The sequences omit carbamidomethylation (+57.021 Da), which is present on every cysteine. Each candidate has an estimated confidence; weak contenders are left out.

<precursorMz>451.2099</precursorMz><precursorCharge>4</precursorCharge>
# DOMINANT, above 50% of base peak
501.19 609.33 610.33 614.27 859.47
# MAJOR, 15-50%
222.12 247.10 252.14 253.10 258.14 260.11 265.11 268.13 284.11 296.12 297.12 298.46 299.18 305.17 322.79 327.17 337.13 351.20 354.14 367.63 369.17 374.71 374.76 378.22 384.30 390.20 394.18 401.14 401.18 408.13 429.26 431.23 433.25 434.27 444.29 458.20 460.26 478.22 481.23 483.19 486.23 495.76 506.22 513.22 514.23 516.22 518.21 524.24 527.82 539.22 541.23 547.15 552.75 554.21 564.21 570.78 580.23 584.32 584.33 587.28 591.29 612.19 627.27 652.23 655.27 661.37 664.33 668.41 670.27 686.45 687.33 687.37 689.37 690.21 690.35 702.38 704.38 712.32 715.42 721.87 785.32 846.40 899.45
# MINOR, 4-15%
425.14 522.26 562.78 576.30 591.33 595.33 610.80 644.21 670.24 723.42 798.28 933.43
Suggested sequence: TEYWTMMHIPHVEK, probability 90%
Mods: none | Calculated mass: 1800.8327 Da | Error: -12.3 ppm | Cleavages seen: 4 of 13 | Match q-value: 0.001 | Order taken from the database: T1-W4, T5-M6, H8-I9, P10-K14
Peak labels: 609.33: y5, 305.17: y5++, 859.47: y7, 495.76: y8++, 580.23: b4, 258.14: y2-H2O

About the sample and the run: Sample details: organism: Macaca fascicularis; material: sperm. Proteins were digested with trypsin. MS instrument: timsTOF Pro.